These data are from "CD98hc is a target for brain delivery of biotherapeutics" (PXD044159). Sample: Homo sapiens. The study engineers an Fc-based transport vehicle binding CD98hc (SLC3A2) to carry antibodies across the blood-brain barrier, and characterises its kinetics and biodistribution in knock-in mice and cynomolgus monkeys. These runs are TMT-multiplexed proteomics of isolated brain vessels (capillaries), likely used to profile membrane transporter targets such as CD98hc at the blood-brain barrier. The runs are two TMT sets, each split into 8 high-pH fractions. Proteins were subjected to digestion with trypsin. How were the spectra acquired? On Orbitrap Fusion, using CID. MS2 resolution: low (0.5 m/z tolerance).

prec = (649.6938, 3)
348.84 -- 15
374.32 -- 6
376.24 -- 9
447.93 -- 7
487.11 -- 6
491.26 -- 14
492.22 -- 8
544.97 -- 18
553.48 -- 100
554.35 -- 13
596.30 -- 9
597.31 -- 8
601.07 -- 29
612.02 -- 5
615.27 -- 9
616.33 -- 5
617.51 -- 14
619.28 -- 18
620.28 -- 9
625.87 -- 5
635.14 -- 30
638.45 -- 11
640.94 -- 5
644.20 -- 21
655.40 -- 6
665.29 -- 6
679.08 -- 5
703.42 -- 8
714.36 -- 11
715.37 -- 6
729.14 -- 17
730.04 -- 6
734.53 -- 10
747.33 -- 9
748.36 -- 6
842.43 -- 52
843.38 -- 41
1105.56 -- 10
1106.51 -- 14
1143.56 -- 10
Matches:
* [TMT6plex]-AQVSVQPNFQQDK[TMT6plex] (0.99)
Calculated monoisotopic mass: 1946.0627 Da
Precursor error: -1.6 ppm
Share of listed intensity explained: 55%
Cleavages seen: 8 of 12
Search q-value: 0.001
Protein: Prostaglandin-H2 D-isomerase (PTGDS, P41222)
Location: 26-38
Organism: Homo sapiens
Precursor neutral mass: 1946.060 Da
Residues whose order the peaks leave open: A1-S4, P7-N8
Fragment ions:
348.84 -- 15 = n/a
374.32 -- 6 = y4++
376.24 -- 9 = y1
447.93 -- 7 = y5++
487.11 -- 6 = n/a
491.26 -- 14 = y2
492.22 -- 8 = n/a
544.97 -- 18 = n/a
553.48 -- 100 = y7++
554.35 -- 13 = n/a
596.30 -- 9 = n/a
597.31 -- 8 = n/a
601.07 -- 29 = b9++
612.02 -- 5 = n/a
615.27 -- 9 = b4
616.33 -- 5 = n/a
617.51 -- 14 = y8++
619.28 -- 18 = y3
620.28 -- 9 = y3 13C
625.87 -- 5 = n/a
635.14 -- 30 = n/a
638.45 -- 11 = n/a
640.94 -- 5 = n/a
644.20 -- 21 = n/a
655.40 -- 6 = n/a
665.29 -- 6 = b10++
679.08 -- 5 = n/a
703.42 -- 8 = n/a
714.36 -- 11 = b5
715.37 -- 6 = b5 13C
729.14 -- 17 = b11++
730.04 -- 6 = n/a
734.53 -- 10 = n/a
747.33 -- 9 = y4
748.36 -- 6 = n/a
842.43 -- 52 = b6
843.38 -- 41 = n/a
1105.56 -- 10 = y7
1106.51 -- 14 = n/a
1143.56 -- 10 = n/a